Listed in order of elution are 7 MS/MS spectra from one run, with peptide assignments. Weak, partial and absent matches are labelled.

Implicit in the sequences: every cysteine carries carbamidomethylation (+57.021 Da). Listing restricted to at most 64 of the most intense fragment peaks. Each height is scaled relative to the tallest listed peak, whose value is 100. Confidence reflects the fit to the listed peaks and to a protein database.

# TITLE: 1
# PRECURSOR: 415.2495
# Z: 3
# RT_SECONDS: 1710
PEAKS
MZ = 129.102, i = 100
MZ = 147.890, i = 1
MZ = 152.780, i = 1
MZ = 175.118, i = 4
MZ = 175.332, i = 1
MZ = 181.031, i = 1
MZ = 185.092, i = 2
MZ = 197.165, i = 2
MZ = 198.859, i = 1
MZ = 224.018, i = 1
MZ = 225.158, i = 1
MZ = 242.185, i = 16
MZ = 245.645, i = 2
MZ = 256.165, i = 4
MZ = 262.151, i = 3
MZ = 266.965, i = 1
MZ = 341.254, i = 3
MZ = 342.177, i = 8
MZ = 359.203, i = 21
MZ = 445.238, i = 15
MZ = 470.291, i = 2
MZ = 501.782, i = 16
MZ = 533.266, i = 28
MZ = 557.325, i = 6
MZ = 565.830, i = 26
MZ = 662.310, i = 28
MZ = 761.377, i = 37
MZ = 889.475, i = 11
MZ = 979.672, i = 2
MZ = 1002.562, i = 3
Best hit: IKLKVESSPSR (prob. 0.99)
Elemental formula: C54H98N16O17; Monoisotopic mass: 1242.7296 Da; Precursor mass error: -2.3 ppm; Measured neutral mass: 1242.727 Da
Peak identities: 175.118 y_1, 262.151 y_2, 359.203 y_3, 533.266 y_5, 662.310 y_6, 761.377 y_7, 889.475 y_8, 445.238 y_8++, 1002.562 y_9, 501.782 y_9++, 565.830 y_10++, 242.185 b_2, 342.177 y_3-NH3, 225.158 b_2-NH3, 185.092 int(SP), 341.254 int(LKV)

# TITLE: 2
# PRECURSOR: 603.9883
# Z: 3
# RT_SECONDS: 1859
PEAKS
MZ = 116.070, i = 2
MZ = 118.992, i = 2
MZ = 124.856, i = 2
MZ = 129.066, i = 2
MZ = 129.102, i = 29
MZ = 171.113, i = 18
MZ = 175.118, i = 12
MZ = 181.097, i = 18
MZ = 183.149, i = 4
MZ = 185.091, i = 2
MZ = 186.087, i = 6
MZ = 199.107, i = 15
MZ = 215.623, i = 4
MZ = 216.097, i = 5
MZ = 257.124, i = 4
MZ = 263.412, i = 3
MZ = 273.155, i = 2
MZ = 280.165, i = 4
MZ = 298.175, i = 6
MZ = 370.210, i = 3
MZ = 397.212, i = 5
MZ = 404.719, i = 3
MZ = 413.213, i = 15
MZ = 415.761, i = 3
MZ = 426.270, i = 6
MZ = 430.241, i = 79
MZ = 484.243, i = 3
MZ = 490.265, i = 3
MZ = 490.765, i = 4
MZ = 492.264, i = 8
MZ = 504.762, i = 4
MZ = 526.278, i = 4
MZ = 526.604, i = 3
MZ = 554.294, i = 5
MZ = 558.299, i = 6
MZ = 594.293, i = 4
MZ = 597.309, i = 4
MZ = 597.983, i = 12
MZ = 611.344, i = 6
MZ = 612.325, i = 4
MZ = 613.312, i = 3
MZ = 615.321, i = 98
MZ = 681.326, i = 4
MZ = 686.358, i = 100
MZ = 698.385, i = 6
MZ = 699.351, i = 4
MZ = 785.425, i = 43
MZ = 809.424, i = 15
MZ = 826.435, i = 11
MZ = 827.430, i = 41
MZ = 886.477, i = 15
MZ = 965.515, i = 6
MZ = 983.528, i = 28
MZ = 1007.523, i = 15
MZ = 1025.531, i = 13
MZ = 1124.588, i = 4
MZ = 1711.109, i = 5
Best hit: KSPLGQSQ(+0.98)PTVAGQPSAR (prob. 0.95)
Elemental formula: C76H128N24O27; Monoisotopic mass: 1808.9381 Da; Precursor mass error: +2.8 ppm; Measured neutral mass: 1808.943 Da
Peak identities: 175.118 y_1, 430.241 y_4, 215.623 y_4++, 558.299 y_5, 615.321 y_6, 686.358 y_7, 785.425 y_8, 886.477 y_9, 983.528 y_10, 492.264 y_10++, 426.270 b_4, 611.344 b_6, 698.385 b_7, 827.430 b_8, 1025.531 b_10, 1124.588 b_11, 413.213 y_4-NH3, 597.309 y_6-H2O, 965.515 y_10-H2O, 199.107 b_2-NH3, 809.424 b_8-H2O, 1007.523 b_10-H2O, 504.762 b_10-NH3++, 554.294 b_11-NH3++, 597.983 precursor-H2O+++, 129.066 int(AG), 171.113 int(LG), 185.091 int(SP), 186.087 int(GQ), 216.097 int(QS), 257.124 int(AGQ), 280.165 int(SPL-H2O), 298.175 int(SPL)

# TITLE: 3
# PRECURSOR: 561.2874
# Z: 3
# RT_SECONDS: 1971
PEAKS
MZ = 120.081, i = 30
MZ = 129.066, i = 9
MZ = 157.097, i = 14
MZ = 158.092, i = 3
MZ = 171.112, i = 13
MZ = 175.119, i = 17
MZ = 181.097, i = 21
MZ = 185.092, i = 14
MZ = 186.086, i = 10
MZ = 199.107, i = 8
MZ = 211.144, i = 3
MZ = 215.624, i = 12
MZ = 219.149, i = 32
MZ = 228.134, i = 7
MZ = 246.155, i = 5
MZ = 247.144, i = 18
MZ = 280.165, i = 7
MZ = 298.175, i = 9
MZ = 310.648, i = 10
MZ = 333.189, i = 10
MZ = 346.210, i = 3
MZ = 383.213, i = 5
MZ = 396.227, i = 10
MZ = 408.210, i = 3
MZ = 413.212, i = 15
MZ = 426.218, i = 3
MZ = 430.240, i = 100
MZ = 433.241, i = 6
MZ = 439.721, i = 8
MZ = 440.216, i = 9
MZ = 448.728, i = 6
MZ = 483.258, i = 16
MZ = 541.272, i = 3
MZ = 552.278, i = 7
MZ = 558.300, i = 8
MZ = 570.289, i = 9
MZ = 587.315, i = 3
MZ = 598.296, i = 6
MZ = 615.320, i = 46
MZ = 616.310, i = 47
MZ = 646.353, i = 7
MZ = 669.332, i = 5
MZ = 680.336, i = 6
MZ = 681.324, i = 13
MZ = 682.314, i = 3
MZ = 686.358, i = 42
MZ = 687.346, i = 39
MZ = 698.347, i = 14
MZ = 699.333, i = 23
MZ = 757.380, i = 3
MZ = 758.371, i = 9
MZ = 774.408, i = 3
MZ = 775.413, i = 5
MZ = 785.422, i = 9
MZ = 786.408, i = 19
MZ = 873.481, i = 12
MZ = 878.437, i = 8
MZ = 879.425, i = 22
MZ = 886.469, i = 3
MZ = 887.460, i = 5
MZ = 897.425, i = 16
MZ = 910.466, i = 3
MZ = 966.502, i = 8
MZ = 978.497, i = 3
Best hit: SPLGQSQ(+0.98)PTVAGQPSAR (prob. 0.65) or SPLGQSQPTVAGQPSAR with an M+1 precursor (prob. 0.25) or SPLGQSQPTVAGQ(+0.98)PSAR (prob. 0.10)
Measured neutral mass: 1680.840 Da
Peak identities (first sequence): 175.119 y_1, 246.155 y_2, 333.189 y_3, 430.240 y_4, 215.624 y_4++, 558.300 y_5, 615.320 y_6, 686.358 y_7, 785.422 y_8, 886.469 y_9, 185.092 b_2, 298.175 b_3, 483.258 b_5, 570.289 b_6, 699.333 b_7, 897.425 b_9, 158.092 y_1-NH3, 413.212 y_4-NH3, 541.272 y_5-NH3, 598.296 y_6-NH3, 669.332 y_7-NH3, 966.502 y_10-NH3, 280.165 b_3-H2O, 552.278 b_6-H2O, 681.324 b_7-H2O, 879.425 b_9-H2O, 978.497 b_10-H2O, 157.097 a_2, 129.066 int(AG), 171.112 int(LG), 181.097 int(PT-H2O), 186.086 int(GQ), 199.107 int(PT), 211.144 int(PL), 228.134 int(VAG)

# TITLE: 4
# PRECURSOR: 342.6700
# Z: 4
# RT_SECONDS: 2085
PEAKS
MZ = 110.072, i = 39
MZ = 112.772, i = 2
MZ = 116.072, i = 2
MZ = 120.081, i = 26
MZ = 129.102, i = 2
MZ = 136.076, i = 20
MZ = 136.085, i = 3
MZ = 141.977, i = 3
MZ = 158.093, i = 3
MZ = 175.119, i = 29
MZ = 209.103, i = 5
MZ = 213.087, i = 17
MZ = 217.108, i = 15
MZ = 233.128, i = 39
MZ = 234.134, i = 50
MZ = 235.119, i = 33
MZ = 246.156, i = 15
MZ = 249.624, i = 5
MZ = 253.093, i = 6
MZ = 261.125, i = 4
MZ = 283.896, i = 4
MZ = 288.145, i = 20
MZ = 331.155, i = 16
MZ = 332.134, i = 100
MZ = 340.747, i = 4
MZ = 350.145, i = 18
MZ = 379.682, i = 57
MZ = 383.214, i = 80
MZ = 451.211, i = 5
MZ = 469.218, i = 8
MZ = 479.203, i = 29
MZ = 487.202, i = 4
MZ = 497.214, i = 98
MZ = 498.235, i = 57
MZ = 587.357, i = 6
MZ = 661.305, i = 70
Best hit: HPDFLPYDHAR (prob. 0.90)
Elemental formula: C63H86N18O17; Monoisotopic mass: 1366.6418 Da; Precursor mass error: +6.6 ppm; Measured neutral mass: 1366.651 Da
Peak identities: 175.119 y_1, 246.156 y_2, 383.214 y_3, 249.624 y_4++, 661.305 y_5, 331.155 y_5++, 379.682 y_6++, 235.119 b_2, 350.145 b_3, 497.214 b_4, 158.093 y_1-NH3, 217.108 b_2-H2O, 332.134 b_3-H2O, 479.203 b_4-H2O, 469.218 a_4, 209.103 int(HA), 213.087 int(PD), 233.128 int(PY-CO), 253.093 int(DH), 261.125 int(PY), 110.072 imm. H, 120.081 imm. F, 136.076 imm. Y

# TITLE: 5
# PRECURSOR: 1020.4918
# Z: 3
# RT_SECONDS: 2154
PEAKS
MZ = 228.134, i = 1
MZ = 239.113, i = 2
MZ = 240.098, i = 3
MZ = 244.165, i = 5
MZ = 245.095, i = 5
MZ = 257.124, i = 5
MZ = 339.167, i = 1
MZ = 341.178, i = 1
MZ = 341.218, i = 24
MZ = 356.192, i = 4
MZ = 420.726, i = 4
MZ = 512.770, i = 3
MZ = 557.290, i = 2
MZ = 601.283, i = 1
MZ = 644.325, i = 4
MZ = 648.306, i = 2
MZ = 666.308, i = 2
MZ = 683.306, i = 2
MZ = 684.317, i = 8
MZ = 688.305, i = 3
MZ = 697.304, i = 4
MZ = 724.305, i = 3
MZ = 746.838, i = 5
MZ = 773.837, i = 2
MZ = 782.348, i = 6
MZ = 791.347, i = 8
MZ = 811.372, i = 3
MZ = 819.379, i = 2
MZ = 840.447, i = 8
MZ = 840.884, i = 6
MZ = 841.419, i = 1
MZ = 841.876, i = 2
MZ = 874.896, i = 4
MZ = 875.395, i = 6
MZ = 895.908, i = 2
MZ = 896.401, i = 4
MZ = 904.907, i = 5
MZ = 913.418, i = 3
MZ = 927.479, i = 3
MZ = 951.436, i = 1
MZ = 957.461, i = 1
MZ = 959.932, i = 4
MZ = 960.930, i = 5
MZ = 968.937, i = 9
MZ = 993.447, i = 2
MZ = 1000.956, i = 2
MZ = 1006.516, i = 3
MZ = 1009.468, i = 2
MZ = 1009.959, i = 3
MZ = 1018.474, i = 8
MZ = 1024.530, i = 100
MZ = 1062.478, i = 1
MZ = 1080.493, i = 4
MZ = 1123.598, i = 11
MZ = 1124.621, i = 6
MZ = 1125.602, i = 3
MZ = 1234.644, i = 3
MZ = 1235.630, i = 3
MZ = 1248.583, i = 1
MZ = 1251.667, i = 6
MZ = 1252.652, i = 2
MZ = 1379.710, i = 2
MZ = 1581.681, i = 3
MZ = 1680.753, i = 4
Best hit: TSPM(+15.99)PGHPTASPTSSEVQQVPSPVSSEPPK (prob. 0.99)
Elemental formula: C130H207N35O48S; Monoisotopic mass: 3058.4553 Da; Precursor mass error: -0.6 ppm; Measured neutral mass: 3058.454 Da
Peak identities: 244.165 y_2, 341.218 y_3, 557.290 y_5, 644.325 y_6, 840.447 y_8, 420.726 y_8++, 927.479 y_9, 1024.530 y_10, 512.770 y_10++, 1123.598 y_11, 1251.667 y_12, 1379.710 y_13, 724.305 b_7, 993.447 b_10, 683.306 b_14++, 1581.681 b_16, 791.347 b_16++, 1680.753 b_17, 840.884 b_17++, 904.907 b_18++, 968.937 b_19++, 1018.474 b_20++, 1006.516 y_10-H2O, 1234.644 y_12-NH3, 1062.478 b_11-H2O, 782.348 b_16-H2O++, 895.908 b_18-H2O++, 896.401 b_18-NH3++, 959.932 b_19-H2O++, 1009.468 b_20-H2O++, 1009.959 b_20-NH3++, 228.134 int(VQ), 245.095 int(PM(+15.99)), 257.124 int(QQ), 356.192 int(VQQ), 601.283 int(PTSSEV)

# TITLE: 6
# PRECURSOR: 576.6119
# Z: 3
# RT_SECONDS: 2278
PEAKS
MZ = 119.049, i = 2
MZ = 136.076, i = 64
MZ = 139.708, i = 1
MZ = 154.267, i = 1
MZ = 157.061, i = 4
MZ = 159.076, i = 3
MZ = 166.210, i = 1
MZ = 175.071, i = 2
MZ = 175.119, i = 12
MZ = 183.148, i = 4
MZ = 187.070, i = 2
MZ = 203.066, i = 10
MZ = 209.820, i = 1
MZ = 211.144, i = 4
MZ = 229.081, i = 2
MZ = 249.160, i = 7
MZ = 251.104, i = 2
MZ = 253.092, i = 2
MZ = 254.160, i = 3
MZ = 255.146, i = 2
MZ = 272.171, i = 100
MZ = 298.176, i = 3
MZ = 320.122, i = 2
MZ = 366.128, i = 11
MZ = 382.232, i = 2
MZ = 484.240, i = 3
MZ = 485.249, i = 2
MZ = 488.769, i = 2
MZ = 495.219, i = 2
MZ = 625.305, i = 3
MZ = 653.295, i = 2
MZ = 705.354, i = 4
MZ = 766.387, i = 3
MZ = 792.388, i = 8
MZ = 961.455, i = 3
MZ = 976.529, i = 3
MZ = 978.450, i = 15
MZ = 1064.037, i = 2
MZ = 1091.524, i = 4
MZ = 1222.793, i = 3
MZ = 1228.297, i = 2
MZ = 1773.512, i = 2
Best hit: SDYIN(+0.98)ASPIIEHDPR (prob. 0.99)
Elemental formula: C75H114N20O27; Monoisotopic mass: 1726.8162 Da; Precursor mass error: -1.4 ppm; Measured neutral mass: 1726.814 Da
Peak identities: 175.119 y_1, 272.171 y_2, 653.295 y_5, 766.387 y_6, 976.529 y_8, 488.769 y_8++, 625.305 y_11++, 203.066 b_2, 366.128 b_3, 254.160 y_2-H2O, 255.146 y_2-NH3, 175.071 a_2, 159.076 int(AS), 183.148 int(PI-CO), 187.070 int(N(+0.98)A), 211.144 int(PI), 253.092 int(HD), 298.176 int(SPI), 495.219 int(IEHD), 705.354 int(PIIEHD), 136.076 imm. Y

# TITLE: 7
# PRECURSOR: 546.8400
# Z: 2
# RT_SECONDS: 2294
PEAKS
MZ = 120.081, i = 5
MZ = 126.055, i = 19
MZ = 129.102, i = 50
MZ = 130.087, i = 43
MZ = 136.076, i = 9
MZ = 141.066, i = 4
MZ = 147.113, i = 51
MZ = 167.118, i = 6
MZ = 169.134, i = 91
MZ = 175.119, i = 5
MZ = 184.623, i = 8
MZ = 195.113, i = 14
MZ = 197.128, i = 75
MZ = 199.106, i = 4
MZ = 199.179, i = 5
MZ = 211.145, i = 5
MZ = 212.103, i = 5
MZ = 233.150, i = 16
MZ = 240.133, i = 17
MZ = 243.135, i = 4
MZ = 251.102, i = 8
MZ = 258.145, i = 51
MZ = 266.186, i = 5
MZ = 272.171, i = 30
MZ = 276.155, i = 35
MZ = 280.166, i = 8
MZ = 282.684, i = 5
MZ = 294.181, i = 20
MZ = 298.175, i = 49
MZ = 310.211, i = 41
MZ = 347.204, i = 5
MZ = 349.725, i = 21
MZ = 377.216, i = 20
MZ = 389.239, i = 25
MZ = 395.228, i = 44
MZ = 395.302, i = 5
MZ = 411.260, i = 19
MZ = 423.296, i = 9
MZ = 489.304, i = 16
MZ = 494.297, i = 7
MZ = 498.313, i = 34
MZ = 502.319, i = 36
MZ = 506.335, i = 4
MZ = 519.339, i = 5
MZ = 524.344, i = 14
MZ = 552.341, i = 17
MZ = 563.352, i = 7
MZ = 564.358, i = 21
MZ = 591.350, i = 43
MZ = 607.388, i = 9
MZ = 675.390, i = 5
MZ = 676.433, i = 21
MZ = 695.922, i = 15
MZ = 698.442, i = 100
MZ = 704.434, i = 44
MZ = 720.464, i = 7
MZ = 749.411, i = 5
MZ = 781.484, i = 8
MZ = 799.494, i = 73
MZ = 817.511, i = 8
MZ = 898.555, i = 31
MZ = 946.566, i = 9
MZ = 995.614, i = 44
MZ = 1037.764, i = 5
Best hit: PPVTPVLLEK (prob. 0.90)
Elemental formula: C52H89N11O14; Monoisotopic mass: 1091.6590 Da; Precursor mass error: +5.9 ppm; Measured neutral mass: 1091.665 Da
Peak identities: 147.113 y_1, 276.155 y_2, 389.239 y_3, 502.319 y_4, 698.442 y_6, 349.725 y_6++, 799.494 y_7, 898.555 y_8, 995.614 y_9, 498.313 y_9++, 195.113 b_2, 294.181 b_3, 395.228 b_4, 591.350 b_6, 704.434 b_7, 817.511 b_8, 946.566 b_9, 129.102 y_1-H2O, 130.087 y_1-NH3, 258.145 y_2-H2O, 781.484 y_7-H2O, 489.304 y_9-H2O++, 377.216 b_4-H2O, 167.118 a_2, 266.186 a_3, 563.352 a_6, 169.134 int(PV-CO), 197.128 int(PV), 199.106 int(TP), 243.135 int(LE), 280.166 int(PVT-H2O), 298.175 int(PVT), 310.211 int(PVL), 411.260 int(TPVL), 423.296 int(PVLL), 494.297 int(PVTPV), 552.341 int(PVLLE)

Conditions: Biological source: Homo sapiens. The enzyme used for digestion was trypsin. Fragmentation method: HCD.